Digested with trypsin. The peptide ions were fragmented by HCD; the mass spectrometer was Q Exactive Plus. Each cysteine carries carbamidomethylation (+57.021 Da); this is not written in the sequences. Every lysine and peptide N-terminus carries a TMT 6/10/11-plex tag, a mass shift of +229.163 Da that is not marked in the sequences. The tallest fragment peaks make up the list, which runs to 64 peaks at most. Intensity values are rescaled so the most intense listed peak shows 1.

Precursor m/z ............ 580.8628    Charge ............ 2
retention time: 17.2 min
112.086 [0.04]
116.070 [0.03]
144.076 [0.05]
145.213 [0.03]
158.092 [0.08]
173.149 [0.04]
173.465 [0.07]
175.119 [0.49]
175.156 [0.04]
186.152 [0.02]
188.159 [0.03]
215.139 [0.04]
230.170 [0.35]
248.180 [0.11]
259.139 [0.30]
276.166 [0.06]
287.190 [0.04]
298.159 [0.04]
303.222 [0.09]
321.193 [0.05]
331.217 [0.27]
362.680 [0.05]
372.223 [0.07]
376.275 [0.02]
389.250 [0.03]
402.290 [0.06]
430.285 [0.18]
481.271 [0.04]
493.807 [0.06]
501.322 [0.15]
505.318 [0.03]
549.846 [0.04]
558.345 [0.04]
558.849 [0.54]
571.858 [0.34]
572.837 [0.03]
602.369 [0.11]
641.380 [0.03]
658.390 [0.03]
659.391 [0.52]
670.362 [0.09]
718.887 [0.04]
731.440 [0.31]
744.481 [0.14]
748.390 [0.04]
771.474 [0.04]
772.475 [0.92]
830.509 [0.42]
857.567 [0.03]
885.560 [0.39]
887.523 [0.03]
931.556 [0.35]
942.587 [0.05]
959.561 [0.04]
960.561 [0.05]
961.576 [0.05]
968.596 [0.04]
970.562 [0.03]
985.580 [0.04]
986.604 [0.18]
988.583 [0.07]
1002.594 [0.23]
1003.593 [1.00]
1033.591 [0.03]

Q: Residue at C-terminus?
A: R = arginine.

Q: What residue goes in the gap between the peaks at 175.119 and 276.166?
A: For a gap of 101.047, the match is threonine (T), with residue mass 101.048.

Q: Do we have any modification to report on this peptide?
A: None.

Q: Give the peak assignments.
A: y1 175.119, y2 276.166, y3 389.250, y7 731.440, y8 830.509, b1 331.217, b2 430.285, b3 501.322, b4 602.369, b5 659.391, b6 772.475, b7 885.560, b8 986.604, y1-NH3 158.092, y2-NH3 259.139, y3-NH3 372.223, b5-H2O 641.380, b8-H2O 968.596, a1 303.222, a2 402.290, a6 744.481, a7 857.567, parent-H2O^2+ 571.858, int IT 215.139, Imm-R-NH3 112.086, intact tag 230.170

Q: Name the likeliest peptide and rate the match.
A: TVATGLITR (99%)

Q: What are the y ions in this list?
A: y1, y2, y3, y7 and y8.

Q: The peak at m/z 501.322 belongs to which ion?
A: The ion b3 accounts for m/z 501.322: the first 3 residues (TVA), charge 1+.

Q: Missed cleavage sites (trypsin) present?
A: No missed sites.